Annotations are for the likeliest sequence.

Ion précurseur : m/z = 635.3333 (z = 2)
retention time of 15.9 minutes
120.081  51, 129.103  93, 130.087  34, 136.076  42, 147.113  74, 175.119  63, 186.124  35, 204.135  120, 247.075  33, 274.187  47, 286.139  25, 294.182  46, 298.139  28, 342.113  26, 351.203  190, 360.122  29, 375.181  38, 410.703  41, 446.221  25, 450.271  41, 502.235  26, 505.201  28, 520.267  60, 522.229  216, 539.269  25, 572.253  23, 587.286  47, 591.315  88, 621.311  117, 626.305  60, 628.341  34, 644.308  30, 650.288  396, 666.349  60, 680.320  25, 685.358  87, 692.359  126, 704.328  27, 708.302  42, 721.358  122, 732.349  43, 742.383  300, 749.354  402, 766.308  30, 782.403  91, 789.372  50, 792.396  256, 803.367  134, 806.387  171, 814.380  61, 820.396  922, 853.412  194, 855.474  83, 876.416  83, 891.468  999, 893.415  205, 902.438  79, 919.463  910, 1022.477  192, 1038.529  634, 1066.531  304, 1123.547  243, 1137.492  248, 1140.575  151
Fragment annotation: 120.081 [F immonium], 129.103 [y1-H2O+], 130.087 [y1-NH3+], 136.076 [Y immonium], 147.113 [y1+], 186.124 [y2-H2O+], 204.135 [y2+], 351.203 [y3+], 375.181 [b6++], 410.703 [b7++], 450.271 [y4+], 505.201 [b4-NH3+], 522.229 [b4+], 650.288 [b5+], 721.358 [a6+], 749.354 [b6+], 792.396 [a7+], 803.367 [b7-NH3+], 820.396 [b7+], 891.468 [a8+], 902.438 [b8-NH3+], 919.463 [b8+], 1066.531 [b9+], 1123.547 [b10+]
Best candidate: RYSDQVAVFGK 99%
Modifications: none
Formula: C57H88N16O17
Error: +0.6 ppm
Intensity explained: 61%
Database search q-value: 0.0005
Residues the ladder does not order: R1-D4

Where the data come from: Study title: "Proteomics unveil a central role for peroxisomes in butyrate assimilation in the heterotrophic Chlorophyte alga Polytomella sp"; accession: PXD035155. The sample under study is from Polytomella sp. SAG 198.80. Conditions of this sample: strain: SAG 198.80; material: cells; medium: HAP medium with acetate (1 gC/L); time: exponential growth phase. The peptides result from digestion with trypsin. Acquisition was done on Q Exactive HF.